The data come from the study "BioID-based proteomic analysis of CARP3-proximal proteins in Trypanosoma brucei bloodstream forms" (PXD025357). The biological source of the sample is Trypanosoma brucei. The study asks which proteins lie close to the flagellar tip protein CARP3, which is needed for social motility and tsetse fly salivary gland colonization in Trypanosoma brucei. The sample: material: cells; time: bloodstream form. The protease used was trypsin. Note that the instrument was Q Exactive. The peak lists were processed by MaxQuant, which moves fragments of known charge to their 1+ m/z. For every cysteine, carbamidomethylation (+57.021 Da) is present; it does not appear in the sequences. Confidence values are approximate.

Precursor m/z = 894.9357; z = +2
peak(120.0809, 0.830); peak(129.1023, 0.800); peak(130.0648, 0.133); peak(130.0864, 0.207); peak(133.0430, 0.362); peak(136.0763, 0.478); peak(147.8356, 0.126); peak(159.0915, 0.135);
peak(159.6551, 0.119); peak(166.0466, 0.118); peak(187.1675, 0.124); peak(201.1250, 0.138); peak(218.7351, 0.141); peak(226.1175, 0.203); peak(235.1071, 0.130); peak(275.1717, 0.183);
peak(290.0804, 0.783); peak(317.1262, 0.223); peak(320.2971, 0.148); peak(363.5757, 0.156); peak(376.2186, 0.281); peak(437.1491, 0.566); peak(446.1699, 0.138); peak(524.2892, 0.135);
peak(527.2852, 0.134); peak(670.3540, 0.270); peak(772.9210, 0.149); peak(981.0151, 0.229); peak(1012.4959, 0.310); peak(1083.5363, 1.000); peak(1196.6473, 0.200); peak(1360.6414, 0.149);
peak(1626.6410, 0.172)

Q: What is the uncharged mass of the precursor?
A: Applying (m/z − 1.00728) × 2 yields 1787.857 Da.

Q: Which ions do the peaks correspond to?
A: 1083.5363 = y10; 120.0809 = imm(F); 129.1023 = a2; 290.0804 = internal CE; 437.1491 = internal CEF; 133.0430 = imm(C(cam)); 1012.4959 = y9; 376.2186 = y4; 670.3540 = y6; 317.1262 = b3; 130.0864 = y1-NH3; 1196.6473 = y11; 275.1717 = y3; 446.1699 = b4; 201.1250 = y2-NH3

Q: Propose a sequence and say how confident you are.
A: GVCEFIANVEFFTGAK
Probability correct: 0.99

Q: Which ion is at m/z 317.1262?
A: The ion observed at m/z 317.1262 is b3. It represents the first 3 residues (GVC), charge 1+.

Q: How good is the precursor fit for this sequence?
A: Theory gives m/z 894.9349; the error is then +0.9 ppm.

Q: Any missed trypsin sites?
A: Count: 0.